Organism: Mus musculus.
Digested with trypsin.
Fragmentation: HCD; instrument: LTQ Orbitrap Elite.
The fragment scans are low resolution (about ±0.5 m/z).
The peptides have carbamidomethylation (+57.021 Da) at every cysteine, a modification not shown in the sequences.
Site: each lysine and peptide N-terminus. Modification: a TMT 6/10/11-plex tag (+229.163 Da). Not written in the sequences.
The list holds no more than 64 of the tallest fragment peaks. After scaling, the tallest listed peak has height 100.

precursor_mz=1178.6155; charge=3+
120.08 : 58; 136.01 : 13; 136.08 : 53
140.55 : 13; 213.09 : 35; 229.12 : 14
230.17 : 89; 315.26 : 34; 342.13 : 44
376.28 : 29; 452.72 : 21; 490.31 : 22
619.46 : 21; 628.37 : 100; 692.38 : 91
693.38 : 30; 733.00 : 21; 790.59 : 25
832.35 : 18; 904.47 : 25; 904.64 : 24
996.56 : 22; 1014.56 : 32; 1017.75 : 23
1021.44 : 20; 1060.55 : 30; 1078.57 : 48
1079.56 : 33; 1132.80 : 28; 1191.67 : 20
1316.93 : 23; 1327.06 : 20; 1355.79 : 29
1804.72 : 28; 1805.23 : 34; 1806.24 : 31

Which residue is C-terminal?
Lysine, K.

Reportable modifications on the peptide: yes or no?
Yes, modified as follows: oxidation on M2.

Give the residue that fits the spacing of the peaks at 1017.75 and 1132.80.
A difference of 115.05 is observed; it matches aspartate (D), residue mass 115.03.

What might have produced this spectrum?
* LM(ox)SDPDSSIIDFYPEDFAIDLNGKK | 0.99

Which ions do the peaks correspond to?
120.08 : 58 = Imm-F; 136.01 : 13 = n/a; 136.08 : 53 = Imm-Y
140.55 : 13 = n/a; 213.09 : 35 = n/a; 229.12 : 14 = n/a
230.17 : 89 = n/a; 315.26 : 34 = a1; 342.13 : 44 = n/a
376.28 : 29 = y1; 452.72 : 21 = b6²⁺ or y4²⁺; 490.31 : 22 = b2
619.46 : 21 = n/a; 628.37 : 100 = n/a; 692.38 : 91 = b4
693.38 : 30 = b4 iso1; 733.00 : 21 = n/a; 790.59 : 25 = y3
832.35 : 18 = n/a; 904.47 : 25 = b6; 904.64 : 24 = y4
996.56 : 22 = n/a; 1014.56 : 32 = n/a; 1017.75 : 23 = y5
1021.44 : 20 = n/a; 1060.55 : 30 = b8-H2O; 1078.57 : 48 = b8
1079.56 : 33 = b8 iso1; 1132.80 : 28 = y6; 1191.67 : 20 = b9
1316.93 : 23 = y8; 1327.06 : 20 = n/a; 1355.79 : 29 = n/a
1804.72 : 28 = n/a; 1805.23 : 34 = y12; 1806.24 : 31 = y12 iso1

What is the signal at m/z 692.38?
The ion observed at m/z 692.38 is b4. It represents the first 4 residues (LMSD), charge 1+.

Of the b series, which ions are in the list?
b2, b4, b6, b8 and b9.